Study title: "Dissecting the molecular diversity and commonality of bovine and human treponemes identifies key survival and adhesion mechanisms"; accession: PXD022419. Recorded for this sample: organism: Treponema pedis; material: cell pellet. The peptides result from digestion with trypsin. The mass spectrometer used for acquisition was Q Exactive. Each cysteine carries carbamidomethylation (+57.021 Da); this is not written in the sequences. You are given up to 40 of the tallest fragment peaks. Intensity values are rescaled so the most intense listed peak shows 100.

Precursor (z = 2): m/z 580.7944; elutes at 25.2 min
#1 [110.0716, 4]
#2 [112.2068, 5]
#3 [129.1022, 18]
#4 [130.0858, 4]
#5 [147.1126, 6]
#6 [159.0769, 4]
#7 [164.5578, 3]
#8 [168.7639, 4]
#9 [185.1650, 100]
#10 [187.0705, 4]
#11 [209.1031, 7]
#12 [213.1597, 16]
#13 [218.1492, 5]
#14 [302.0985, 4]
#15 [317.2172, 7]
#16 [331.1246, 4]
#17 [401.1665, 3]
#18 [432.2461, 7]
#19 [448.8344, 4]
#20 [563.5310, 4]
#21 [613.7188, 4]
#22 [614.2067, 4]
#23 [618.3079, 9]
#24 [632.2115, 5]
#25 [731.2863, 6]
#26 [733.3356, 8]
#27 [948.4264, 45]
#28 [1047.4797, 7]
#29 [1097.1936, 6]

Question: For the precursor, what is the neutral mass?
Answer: That works out to 1159.574 Da: (m/z − 1.00728) × 2.

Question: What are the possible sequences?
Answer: IVGSADADDVAK
Assignment confidence: secure, 99%
Other contenders: n/a

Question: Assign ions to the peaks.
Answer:
185.1650,a2
948.4264,y10
129.1022,y1-H2O
213.1597,b2
618.3079,y6
733.3356,y7
317.2172,y3
432.2461,y4
147.1126,y1
218.1492,y2
187.0705,AD internal
302.0985,DAD internal
331.1246,GSAD internal
159.0769,SA internal
130.0858,y1-NH3
401.1665,ADDV internal

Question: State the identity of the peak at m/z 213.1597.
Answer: Peak m/z 213.1597 -> b2: the first 2 residues (IV), charge 1+.

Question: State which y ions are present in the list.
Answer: y1, y2, y3, y4, y6, y7 and y10.

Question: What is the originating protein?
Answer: Methyl-accepting chemotaxis protein (FUT82_14470, A0AAE6IVU1, Treponema phagedenis), residues 207 to 218; number of other genes with the same peptide: 1.

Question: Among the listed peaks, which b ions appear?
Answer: b2.